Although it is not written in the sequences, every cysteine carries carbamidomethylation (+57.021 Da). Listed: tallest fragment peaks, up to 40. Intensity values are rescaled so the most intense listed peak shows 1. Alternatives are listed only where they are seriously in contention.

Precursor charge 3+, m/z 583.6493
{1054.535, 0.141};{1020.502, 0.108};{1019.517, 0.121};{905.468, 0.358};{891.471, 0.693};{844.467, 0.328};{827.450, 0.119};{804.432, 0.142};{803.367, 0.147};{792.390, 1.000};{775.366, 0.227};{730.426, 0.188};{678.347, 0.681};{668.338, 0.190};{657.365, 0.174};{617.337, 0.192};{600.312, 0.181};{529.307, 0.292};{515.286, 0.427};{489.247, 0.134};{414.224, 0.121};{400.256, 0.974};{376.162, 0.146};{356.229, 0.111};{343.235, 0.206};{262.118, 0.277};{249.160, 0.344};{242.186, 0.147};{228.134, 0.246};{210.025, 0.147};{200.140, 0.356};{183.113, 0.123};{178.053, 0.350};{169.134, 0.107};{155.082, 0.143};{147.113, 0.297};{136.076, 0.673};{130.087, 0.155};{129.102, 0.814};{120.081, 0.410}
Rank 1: LKNFNLNINYDGPVK, 99%
Modifications: none
Calculated mass: 1747.9257 Da
Mass error: +0.2 ppm
Explained intensity: 75%
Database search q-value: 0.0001
Precursor neutral mass: 1747.926 Da
Marked peaks: 147.113 = y1, 343.235 = y3, 400.256 = y4, 515.286 = y5, 678.347 = y6, 792.390 = y7, 905.468 = y8, 1019.517 = y9, 242.186 = b2, 356.229 = b3, 617.337 = b5, 730.426 = b6, 844.467 = b7, 129.102 = y1-H2O, 130.087 = y1-NH3, 775.366 = y7-NH3, 600.312 = b5-NH3, 827.450 = b7-NH3, 414.224 = b7-NH3²⁺, 155.082 = int GP, 200.140 = int NL-CO, 228.134 = int NL, 262.118 = int NF, 376.162 = int NFN, 489.247 = int NFNL, 120.081 = imm. F, 136.076 = imm. Y

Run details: Protease used: trypsin. Fragmentation by HCD; spectra measured on Q Exactive.